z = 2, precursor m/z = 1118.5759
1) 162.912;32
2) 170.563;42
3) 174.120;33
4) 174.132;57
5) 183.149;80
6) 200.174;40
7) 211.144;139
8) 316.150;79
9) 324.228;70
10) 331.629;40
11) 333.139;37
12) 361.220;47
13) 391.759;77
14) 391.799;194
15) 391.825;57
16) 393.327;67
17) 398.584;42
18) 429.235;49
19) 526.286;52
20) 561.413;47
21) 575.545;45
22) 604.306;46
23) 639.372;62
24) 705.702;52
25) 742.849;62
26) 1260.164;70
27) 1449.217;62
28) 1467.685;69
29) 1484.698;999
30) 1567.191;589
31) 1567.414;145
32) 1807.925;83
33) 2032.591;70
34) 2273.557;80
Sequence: SDLLPLLPPLSQQDDQDSVR, highly likely
Modified residues: none
Calculated mass: 2235.1383 Da
Precursor mass error: -0.5 ppm
Intensity explained: 49%
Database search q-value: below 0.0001
Taxon: Schistosoma mansoni
Precursor neutral mass: 2235.137 Da
Assigned peaks: y3+ 361.220; y5+ 604.306; y13+ 1484.698; y13++ 742.849; y16+ 1807.925; b3+ 316.150; b4+ 429.235; b5+ 526.286; b6+ 639.372; y13-NH3+ 1467.685; internal LP-CO 183.149; internal LP 211.144; internal LLP 324.228

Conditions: Sampled organism(s): Schistosoma mansoni. Recorded for this sample: material: esophageal fragment of adult worm; time: adult, 45 days after mouse infection. Proteins were digested with trypsin. Spectra were acquired on Q Exactive HF.